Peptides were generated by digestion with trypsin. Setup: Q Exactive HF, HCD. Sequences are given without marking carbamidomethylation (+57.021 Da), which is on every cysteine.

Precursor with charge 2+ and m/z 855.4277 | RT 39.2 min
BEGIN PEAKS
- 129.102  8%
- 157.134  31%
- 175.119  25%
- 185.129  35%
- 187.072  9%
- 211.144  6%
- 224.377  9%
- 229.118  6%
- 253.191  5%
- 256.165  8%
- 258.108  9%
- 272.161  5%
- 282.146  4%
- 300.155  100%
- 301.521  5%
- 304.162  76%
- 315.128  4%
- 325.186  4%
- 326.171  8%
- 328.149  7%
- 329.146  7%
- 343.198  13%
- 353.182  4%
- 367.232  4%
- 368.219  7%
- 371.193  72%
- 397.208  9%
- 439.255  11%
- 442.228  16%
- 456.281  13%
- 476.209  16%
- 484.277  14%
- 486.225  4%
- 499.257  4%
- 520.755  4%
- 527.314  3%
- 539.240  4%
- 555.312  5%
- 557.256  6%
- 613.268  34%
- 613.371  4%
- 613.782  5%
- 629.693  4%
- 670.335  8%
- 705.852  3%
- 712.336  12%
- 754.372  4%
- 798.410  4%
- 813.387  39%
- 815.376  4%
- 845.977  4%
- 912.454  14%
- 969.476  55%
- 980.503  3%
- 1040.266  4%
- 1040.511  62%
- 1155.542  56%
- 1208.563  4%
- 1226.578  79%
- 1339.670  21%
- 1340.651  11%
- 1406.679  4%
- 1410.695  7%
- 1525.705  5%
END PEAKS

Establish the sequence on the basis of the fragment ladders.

The uncharged mass of the precursor at m/z 855.4277 (2+) is 1708.841 Da.

Beginning at water plus a proton (19.018), read the y ions from the C-terminus:
y1 175.119: +156.101 = R
y2 304.162: +129.043 = E
y4 476.209: +172.047 = a gap that may be D + G (this step gives no order)
y5 613.268: +137.059 = H
y6 712.336: +99.068 = V
y7 813.387: +101.051 = T
y8 912.454: +99.067 = V
y9 969.476: +57.022 = G
y10 1040.511: +71.035 = A
y11 1155.542: +115.031 = D
y12 1226.578: +71.036 = A
y13 1339.670: +113.092 = L/I
y14 1410.695: +71.025 = A
What remains between the final y ion and the whole peptide (MH+)? 299.15 = a gap that may be L/I + W (this step gives no order)

b series, read from the N-terminus, starting from a proton (1.007):
b2 185.129: +184.122 = a gap that may be A + L/I (this step gives no order)
b3 300.155: +115.026 = D
b4 371.193: +71.038 = A
b5 484.277: +113.084 = L/I
b6 555.312: +71.035 = A
b7 670.335: +115.023 = D
b? 1406.679: +736.344 = a gap, not read here
Remainder from the last b ion to MH+ minus water: 285.16 = a gap that may be E + R, or V + W (this step gives no order)

These singly charged ions give only part of the sequence: (184.122 Da)DALADAGVTVH(172.047 Da)ER. Each L may be isoleucine.

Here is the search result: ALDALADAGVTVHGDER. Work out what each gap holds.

AL weighs 184.121, for the gap of 184.122.
GD weighs 172.048, for the gap of 172.047.
Total: 1708.838 Da calculated, 1708.841 Da from the precursor.

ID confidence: 99%
Peak annotations: a2 157.134, y1 175.119, b2 185.129, int DA 187.072, int LD 229.118, int ALA 256.165, int ADA 258.108, a3 272.161, b3-H2O 282.146, b3 300.155, y2 304.162, int ADAG 315.128, a4 343.198, b4-H2O 353.182, b4 371.193, a5 456.281, y4 476.209, b5 484.277, y10++ 520.755, b6 555.312, y5 613.268, b7 670.335, y14++ 705.852, y6 712.336, y7 813.387, y8 912.454, y9 969.476, b11-H2O 980.503, y10 1040.511, y11 1155.542, y12-H2O 1208.563, y12 1226.578, y13 1339.670, b15 1406.679, y14 1410.695